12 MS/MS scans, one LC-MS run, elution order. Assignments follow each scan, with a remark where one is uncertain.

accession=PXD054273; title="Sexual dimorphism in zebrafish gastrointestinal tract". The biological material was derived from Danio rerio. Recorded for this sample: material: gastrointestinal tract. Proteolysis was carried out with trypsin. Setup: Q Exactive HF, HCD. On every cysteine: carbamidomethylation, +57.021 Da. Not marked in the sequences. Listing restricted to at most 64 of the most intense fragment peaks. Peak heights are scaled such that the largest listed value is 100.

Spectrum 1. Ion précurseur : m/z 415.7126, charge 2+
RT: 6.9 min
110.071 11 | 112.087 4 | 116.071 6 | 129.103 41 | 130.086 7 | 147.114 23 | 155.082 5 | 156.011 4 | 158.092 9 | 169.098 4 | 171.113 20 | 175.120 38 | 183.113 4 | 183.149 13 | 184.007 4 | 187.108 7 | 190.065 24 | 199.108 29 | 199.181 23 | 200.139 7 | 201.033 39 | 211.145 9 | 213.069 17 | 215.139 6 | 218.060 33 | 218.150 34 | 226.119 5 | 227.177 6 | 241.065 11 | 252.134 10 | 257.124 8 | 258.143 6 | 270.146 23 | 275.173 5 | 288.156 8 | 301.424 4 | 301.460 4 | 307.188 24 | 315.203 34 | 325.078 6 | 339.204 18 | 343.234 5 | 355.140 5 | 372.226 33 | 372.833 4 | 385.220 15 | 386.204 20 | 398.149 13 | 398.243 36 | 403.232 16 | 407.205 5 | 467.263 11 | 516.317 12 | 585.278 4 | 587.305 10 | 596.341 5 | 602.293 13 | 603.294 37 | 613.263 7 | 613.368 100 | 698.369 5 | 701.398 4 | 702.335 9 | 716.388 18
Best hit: GCPIQQK
Match confidence: 90%
Precursor neutral mass: 829.411 Da
Ions assigned: 613.368 = y5 | 129.103 = y1-H2O | 218.060 = b2 | 190.065 = a2 | 307.188 = y5++ | 147.114 = y1 | 386.204 = y3-NH3 | 339.204 = internal PIQ | 403.232 = y3 | 385.220 = y3-H2O | 516.317 = y4 | 467.263 = internal PIQQ | 130.086 = y1-NH3 | 258.143 = y2-NH3 | 407.205 = p-NH3++ | 275.173 = y2 | 596.341 = y5-NH3

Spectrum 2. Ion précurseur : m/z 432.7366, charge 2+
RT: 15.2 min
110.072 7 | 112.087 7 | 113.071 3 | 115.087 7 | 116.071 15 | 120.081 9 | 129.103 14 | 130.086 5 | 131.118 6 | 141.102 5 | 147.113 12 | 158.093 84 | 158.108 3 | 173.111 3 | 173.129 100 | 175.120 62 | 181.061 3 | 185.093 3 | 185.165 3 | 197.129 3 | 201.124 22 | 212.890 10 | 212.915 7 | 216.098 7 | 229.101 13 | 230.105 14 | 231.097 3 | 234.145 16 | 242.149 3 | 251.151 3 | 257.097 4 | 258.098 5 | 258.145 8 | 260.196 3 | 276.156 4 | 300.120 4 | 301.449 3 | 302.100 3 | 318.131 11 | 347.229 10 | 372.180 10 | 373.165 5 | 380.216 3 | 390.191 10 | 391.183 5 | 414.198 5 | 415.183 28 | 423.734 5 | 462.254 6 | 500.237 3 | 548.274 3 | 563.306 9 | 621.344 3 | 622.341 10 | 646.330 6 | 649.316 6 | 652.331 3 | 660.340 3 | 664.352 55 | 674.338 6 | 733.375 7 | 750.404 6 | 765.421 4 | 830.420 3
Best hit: SLTTDLSK
Match confidence: 98%
Precursor neutral mass: 863.459 Da
Ions assigned: 173.129 = a2 | 664.352 = y6 | 201.124 = b2 | 234.145 = y2 | 129.103 = y1-H2O | 147.113 = y1 | 318.131 = internal TTD | 347.229 = y3 | 563.306 = y5 | 462.254 = y4 | 130.086 = y1-NH3 | 423.734 = p-H2O++ | 300.120 = internal TTD-H2O | 500.237 = b5-H2O | 380.216 = y7-H2O++

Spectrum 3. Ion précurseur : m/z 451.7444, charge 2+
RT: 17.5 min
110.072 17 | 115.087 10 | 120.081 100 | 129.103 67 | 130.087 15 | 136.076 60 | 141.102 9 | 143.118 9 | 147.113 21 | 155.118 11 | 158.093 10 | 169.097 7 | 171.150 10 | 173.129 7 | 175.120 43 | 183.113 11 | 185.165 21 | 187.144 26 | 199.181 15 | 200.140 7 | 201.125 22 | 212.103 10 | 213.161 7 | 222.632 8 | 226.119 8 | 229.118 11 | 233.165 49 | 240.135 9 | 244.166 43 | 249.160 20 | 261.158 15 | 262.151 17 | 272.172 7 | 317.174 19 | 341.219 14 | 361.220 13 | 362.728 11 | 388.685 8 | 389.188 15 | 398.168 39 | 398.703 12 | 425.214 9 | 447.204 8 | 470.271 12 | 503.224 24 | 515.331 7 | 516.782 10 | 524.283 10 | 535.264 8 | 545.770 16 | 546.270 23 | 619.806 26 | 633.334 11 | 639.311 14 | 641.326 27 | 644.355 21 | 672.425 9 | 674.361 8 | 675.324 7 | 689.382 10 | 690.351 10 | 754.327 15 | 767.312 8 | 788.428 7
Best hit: unassigned
Precursor neutral mass: 901.474 Da

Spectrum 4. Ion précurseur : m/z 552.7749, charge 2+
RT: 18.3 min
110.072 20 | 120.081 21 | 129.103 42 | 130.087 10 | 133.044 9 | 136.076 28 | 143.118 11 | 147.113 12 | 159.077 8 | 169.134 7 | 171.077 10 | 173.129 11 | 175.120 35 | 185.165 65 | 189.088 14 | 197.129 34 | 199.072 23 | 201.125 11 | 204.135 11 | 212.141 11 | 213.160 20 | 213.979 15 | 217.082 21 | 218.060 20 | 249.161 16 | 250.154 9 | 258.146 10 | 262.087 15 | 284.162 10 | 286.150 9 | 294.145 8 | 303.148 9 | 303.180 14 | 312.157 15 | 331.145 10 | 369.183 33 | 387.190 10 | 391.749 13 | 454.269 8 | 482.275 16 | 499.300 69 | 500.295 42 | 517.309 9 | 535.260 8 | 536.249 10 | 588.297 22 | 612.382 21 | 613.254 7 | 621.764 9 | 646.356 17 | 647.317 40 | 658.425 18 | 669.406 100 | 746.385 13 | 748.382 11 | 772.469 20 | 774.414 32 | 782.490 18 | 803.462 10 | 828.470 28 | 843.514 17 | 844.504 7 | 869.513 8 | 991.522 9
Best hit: CGIQETLQR
Match confidence: 80%
Next best: other, 20%
Precursor neutral mass: 1103.535 Da
Ions assigned: 499.300 = y4-H2O | 175.120 = y1 | 774.414 = y6 | 218.060 = b2 | 646.356 = y5 | 303.180 = y2 | 331.145 = b3 | 133.044 = a1 | 517.309 = y4 | 303.148 = a3 | 250.154 = y4-H2O++ | 286.150 = y2-NH3

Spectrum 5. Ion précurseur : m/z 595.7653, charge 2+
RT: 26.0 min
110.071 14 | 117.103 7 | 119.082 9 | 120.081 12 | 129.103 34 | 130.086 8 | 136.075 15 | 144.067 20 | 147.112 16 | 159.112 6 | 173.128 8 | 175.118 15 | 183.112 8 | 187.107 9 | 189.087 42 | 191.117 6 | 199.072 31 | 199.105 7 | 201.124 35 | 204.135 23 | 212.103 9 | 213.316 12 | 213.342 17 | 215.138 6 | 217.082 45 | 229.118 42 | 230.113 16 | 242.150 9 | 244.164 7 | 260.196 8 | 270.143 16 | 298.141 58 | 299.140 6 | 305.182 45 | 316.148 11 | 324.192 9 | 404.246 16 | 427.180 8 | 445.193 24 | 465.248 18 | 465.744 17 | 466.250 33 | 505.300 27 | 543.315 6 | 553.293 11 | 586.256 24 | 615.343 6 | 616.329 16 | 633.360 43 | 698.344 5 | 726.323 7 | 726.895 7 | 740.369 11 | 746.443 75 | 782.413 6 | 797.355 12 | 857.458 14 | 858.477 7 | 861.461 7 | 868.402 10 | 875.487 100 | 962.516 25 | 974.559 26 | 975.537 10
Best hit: unknown
Precursor neutral mass: 1189.516 Da

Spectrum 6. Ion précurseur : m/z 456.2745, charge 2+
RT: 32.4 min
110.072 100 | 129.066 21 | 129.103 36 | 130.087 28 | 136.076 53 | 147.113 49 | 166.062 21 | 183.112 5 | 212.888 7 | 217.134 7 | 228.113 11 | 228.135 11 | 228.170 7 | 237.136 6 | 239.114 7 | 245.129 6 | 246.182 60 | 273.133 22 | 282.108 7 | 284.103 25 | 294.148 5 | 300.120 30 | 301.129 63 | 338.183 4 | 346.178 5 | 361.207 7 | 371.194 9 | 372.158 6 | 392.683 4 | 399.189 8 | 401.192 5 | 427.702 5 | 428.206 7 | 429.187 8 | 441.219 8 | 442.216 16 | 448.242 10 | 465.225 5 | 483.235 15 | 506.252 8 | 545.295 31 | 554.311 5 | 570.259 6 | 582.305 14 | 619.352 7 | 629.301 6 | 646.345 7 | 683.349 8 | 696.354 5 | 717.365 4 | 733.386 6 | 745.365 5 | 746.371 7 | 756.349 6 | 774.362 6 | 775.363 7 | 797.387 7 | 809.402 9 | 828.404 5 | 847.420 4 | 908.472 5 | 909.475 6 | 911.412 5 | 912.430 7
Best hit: not identified
Precursor neutral mass: 910.534 Da
Some peaks fit a peptide that may have been co-isolated: GAYHPFTHVYTPSDVK (4+), giving 129.066 = b2 | 147.113 = y1 | 246.182 = y2 | 361.207 = y3 | 429.187 = b4 | 448.242 = y4 | 545.295 = y5 | 646.345 = y6 | 774.362 = b7 | 809.402 = y7 | 908.472 = y8 | 911.412 = b8

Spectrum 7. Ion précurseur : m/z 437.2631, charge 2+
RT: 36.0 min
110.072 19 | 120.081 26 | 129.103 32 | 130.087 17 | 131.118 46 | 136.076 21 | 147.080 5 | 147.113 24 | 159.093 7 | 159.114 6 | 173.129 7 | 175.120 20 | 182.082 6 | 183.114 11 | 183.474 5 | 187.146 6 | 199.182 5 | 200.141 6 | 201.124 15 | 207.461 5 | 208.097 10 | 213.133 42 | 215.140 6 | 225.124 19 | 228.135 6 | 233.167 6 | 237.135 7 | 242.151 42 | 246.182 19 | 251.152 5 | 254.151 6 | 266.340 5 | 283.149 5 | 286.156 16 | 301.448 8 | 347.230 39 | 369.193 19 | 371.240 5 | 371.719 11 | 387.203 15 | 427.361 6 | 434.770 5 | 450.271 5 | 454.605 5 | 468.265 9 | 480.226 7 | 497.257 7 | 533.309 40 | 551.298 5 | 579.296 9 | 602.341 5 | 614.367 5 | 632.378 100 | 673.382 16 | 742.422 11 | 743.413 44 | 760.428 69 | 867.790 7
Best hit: IQVWTVK
Match confidence: 99%
Precursor neutral mass: 872.512 Da
Ions assigned: 632.378 = y5 | 743.413 = y6-NH3 | 242.151 = b2 | 533.309 = y4 | 347.230 = y3 | 129.103 = y1-H2O | 147.113 = y1 | 369.193 = internal VWT-H2O | 225.124 = b2-NH3 | 246.182 = y2 | 130.087 = y1-NH3 | 286.156 = internal VW | 201.124 = internal TV | 387.203 = internal VWT | 742.422 = y6-H2O | 371.719 = y6-H2O++ | 183.114 = internal TV-H2O | 159.093 = imm W | 173.129 = internal TV-CO | 200.141 = internal QV-CO | 228.135 = internal QV | 614.367 = y5-H2O

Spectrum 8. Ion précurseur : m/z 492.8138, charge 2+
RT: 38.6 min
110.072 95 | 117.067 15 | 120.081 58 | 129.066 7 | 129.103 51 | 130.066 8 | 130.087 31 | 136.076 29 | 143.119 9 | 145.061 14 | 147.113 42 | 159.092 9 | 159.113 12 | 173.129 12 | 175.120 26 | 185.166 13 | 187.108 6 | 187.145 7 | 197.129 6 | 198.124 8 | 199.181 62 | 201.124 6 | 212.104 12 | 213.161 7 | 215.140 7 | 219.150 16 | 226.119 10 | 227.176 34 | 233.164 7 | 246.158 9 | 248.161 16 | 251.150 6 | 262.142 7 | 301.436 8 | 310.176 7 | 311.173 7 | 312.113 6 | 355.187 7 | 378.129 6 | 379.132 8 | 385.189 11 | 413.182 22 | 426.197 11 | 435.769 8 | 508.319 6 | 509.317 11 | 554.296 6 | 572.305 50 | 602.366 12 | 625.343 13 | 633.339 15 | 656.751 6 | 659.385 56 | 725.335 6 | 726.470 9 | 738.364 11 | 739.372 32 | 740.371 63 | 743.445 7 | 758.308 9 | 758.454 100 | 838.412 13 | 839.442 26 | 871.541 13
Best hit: ILVGTNLVR
Match confidence: 85%
Next best: other, 15%
Precursor neutral mass: 983.613 Da
Ions assigned: 758.454 = y7 | 199.181 = a2 | 659.385 = y6 | 227.176 = b2 | 175.120 = y1 | 871.541 = y8 | 602.366 = y5

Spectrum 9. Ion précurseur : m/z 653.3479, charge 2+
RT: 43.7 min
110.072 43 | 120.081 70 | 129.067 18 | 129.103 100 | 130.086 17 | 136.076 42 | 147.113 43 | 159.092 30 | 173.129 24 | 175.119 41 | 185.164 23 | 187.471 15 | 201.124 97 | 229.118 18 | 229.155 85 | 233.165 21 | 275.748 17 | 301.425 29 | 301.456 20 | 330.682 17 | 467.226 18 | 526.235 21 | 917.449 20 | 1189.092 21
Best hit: unassigned
Precursor neutral mass: 1304.681 Da

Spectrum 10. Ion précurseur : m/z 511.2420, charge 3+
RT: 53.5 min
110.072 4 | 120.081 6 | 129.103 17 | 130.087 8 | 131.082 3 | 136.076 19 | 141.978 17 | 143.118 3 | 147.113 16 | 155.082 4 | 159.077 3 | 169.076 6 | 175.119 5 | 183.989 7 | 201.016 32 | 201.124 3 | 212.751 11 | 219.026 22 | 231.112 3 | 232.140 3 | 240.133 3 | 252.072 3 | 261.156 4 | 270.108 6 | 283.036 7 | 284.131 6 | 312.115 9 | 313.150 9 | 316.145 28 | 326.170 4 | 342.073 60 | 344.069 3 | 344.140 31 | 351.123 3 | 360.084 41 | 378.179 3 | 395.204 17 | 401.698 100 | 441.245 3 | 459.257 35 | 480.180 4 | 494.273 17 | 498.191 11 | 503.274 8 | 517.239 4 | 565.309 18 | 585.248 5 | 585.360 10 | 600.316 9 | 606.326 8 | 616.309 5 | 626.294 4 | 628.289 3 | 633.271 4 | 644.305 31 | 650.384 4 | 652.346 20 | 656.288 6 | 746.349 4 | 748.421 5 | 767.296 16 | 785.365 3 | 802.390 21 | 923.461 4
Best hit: unknown
Precursor neutral mass: 1530.704 Da

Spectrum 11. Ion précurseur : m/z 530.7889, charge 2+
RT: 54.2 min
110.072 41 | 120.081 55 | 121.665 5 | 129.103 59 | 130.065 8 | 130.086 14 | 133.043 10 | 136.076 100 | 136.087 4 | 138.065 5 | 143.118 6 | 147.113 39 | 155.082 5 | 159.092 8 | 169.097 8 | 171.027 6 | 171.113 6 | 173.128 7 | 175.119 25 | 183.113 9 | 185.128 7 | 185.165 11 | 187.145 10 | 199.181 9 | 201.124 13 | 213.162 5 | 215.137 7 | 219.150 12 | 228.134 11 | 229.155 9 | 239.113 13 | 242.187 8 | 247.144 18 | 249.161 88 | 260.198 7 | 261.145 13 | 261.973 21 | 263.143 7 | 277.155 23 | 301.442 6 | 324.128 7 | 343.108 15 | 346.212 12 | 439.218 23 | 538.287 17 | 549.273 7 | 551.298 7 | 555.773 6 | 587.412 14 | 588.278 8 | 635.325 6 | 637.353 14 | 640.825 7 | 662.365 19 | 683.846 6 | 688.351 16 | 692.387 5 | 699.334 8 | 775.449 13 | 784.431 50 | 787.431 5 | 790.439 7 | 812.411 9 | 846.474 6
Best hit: YIFVVYEK
Match confidence: 85%
Next best: other, 15%
Precursor neutral mass: 1059.563 Da
Ions assigned: 136.076 = imm Y | 249.161 = a2 | 129.103 = y1-H2O | 120.081 = imm F | 784.431 = y6 | 147.113 = y1 | 277.155 = b2 | 439.218 = y3 | 247.144 = internal FV | 538.287 = y4 | 130.086 = y1-NH3 | 637.353 = y5 | 219.150 = internal FV-CO | 346.212 = internal FVV

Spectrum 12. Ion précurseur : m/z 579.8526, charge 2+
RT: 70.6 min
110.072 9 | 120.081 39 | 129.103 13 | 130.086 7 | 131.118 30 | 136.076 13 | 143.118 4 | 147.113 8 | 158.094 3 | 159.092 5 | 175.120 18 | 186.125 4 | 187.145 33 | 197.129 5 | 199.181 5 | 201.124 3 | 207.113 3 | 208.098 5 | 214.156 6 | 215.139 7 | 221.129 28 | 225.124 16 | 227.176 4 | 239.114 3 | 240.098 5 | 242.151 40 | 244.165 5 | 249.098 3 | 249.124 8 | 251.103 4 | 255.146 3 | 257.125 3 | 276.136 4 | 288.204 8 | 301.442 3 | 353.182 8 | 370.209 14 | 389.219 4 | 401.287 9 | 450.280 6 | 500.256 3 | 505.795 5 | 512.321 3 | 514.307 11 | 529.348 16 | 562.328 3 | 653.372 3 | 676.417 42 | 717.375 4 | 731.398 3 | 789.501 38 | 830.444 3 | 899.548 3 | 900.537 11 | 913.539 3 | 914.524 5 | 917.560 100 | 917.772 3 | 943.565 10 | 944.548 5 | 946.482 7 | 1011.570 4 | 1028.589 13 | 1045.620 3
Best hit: LQQLFQILR
Match confidence: 99%
Precursor neutral mass: 1157.691 Da
Ions assigned: 917.560 = y7 | 676.417 = y5 | 242.151 = b2 | 120.081 = imm F | 789.501 = y6 | 175.120 = y1 | 529.348 = y4 | 225.124 = b2-NH3 | 370.209 = b3 | 1028.589 = y8-NH3 | 900.537 = y7-NH3 | 401.287 = y3 | 288.204 = y2 | 353.182 = b3-NH3 | 214.156 = a2 | 199.181 = internal IL-CO | 389.219 = internal QLF | 276.136 = internal FQ | 227.176 = internal IL | 257.125 = internal QQ | 1045.620 = y8 | 158.094 = y1-NH3 | 512.321 = y4-NH3